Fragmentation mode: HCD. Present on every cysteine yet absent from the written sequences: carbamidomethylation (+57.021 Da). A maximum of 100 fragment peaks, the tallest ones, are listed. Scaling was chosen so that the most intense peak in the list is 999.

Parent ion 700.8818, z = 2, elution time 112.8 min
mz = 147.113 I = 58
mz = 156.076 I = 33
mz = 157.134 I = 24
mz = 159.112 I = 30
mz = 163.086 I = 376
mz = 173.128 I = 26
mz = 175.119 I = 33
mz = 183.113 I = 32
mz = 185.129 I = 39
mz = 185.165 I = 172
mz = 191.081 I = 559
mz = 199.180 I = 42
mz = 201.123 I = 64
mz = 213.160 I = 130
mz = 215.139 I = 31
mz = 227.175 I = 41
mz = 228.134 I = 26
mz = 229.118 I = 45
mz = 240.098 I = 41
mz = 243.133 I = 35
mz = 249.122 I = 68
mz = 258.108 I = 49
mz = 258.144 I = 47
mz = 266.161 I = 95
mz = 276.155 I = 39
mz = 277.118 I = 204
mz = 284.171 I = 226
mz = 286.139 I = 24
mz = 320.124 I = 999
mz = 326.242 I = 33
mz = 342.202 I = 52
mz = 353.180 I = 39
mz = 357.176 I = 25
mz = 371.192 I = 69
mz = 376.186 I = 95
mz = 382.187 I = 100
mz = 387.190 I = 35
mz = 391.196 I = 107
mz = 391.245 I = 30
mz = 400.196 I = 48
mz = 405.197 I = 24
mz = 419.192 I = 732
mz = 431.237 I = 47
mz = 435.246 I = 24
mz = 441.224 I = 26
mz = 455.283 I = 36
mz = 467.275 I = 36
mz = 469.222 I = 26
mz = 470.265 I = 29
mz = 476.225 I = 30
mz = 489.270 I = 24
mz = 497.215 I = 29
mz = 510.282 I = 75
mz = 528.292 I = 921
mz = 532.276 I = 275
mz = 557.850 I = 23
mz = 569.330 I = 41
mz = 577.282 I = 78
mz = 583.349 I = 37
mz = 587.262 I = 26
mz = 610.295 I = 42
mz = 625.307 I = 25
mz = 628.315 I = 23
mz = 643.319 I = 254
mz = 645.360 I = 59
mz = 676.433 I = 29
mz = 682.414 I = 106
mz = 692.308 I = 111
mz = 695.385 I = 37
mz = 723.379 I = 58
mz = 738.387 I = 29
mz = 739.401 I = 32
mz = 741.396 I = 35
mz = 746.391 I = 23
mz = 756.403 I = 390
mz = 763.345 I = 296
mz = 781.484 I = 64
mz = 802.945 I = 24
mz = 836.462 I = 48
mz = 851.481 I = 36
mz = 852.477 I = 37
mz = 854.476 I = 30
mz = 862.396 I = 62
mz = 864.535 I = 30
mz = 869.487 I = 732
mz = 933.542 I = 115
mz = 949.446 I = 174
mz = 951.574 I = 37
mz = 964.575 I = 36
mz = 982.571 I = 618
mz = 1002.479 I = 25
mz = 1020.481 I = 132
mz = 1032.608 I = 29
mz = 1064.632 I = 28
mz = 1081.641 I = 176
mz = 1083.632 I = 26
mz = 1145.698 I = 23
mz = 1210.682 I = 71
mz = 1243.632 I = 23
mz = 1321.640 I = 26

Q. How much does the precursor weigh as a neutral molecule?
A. Multiplying (m/z − 1.00728) by 2 gives a neutral mass of 1399.749 Da.

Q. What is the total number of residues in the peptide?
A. A total of 11 residues.

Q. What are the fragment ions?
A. 147.11 y1+, 284.17 y2+, 431.24 y3+, 528.29 y4+, 643.32 y5+, 756.40 y6+, 869.49 y7+, 435.25 y7++, 982.57 y8+, 1081.64 y9+, 1210.68 y10+, 191.08 b1+, 320.12 b2+, 419.19 b3+, 532.28 b4+, 645.36 b5+, 266.16 y2-H2O+, 510.28 y4-H2O+, 625.31 y5-H2O+, 738.39 y6-H2O+, 851.48 y7-H2O+, 163.09 a1+, 391.20 a3+, 185.17 internal-VI-CO, 199.18 internal-IL-CO, 201.12 internal-EV-CO, 213.16 internal-VI, 227.18 internal-IL, 229.12 internal-EV, 326.24 internal-VIL, 342.20 internal-EVI, 382.19 internal-PFH, 455.28 internal-EVIL, 497.22 internal-DPFH, 852.48 y7-H2O+ 13C

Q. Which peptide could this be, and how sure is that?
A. (+43.01)-FEVILIDPFHK
Estimated confidence: very high, 99%

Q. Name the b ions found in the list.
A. b1, b2, b3, b4 and b5.